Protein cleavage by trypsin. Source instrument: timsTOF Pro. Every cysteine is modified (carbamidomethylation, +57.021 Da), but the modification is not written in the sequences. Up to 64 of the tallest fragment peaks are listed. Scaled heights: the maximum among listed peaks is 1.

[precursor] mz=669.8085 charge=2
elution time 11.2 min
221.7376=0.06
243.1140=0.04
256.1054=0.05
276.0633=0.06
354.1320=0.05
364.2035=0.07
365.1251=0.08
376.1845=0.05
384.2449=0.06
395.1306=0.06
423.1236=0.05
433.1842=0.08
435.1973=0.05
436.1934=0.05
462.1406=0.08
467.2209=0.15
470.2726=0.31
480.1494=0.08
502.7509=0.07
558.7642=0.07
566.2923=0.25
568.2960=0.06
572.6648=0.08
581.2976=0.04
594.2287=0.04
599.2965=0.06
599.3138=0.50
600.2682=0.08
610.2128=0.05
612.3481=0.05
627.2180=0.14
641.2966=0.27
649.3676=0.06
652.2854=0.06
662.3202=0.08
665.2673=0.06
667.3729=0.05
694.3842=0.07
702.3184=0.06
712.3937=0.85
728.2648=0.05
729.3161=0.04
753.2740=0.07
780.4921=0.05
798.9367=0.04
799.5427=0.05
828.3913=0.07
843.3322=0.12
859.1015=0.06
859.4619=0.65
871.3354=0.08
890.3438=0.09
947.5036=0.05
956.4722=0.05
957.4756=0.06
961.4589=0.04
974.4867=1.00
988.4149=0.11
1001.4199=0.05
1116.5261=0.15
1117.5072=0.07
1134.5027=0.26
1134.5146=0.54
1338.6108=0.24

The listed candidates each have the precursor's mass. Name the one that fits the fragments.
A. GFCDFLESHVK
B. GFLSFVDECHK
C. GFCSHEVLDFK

Answer: A
Matched fragment ions of the b and y series: 10 for A, 2 for B and 4 for C.

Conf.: 0.99
Interpreted peaks:
  974.4867 y8
  712.3937 y6
  859.4619 y7
  1134.5146 y9
  599.3138 y5
  470.2726 y4
  641.2966 y10 2+
  1338.6108 prec
  467.2209 internal-LESH
  627.2180 b5
  462.1406 b4-H2O
  365.1251 b3
  480.1494 b4
  694.3842 y6-H2O
  276.0633 internal-CD
  376.1845 internal-DFL
  956.4722 y8-H2O
  581.2976 y5-H2O